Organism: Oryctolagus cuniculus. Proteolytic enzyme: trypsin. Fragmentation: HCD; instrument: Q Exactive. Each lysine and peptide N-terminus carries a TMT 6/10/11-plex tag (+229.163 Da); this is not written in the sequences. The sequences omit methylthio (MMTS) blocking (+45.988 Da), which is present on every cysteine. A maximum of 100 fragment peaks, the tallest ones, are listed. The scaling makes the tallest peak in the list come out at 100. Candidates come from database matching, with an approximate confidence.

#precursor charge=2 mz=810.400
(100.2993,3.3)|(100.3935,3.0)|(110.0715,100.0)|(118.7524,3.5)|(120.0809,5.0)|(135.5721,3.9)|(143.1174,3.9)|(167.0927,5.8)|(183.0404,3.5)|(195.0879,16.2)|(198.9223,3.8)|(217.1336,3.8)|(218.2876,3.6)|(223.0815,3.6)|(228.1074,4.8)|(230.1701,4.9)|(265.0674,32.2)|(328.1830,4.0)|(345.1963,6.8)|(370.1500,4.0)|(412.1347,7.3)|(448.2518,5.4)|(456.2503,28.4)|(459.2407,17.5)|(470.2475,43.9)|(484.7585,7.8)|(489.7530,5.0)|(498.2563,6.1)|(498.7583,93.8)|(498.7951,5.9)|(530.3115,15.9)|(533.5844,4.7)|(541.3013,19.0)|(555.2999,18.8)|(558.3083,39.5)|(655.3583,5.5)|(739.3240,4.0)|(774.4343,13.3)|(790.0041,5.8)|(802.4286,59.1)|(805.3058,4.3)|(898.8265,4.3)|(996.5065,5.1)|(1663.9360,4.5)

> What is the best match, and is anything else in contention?
DNVPFHGLVFPC
Estimated probability: 0.99

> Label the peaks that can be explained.
imm H = 110.0715, imm F = 120.0809, internal-HG-CO = 167.0927, internal-HG = 195.0879, cleaved tag = 230.1701, y2 = 265.0674, b1 = 345.1963, y3 = 412.1347, b2 = 459.2407, b6 2+ = 470.2475, b7-H2O 2+ = 489.7530, b7 2+ = 498.7583, a3 = 530.3115, b8 2+ = 555.2999, b3 = 558.3083, b4 = 655.3583, a5 = 774.4343, b5 = 802.4286, b7 = 996.5065

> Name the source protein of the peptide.
Methionine--tRNA ligase, cytoplasmic (MARS1, A0A5F9DTN5), residues 555 to 566.

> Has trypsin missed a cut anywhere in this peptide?
Zero missed sites.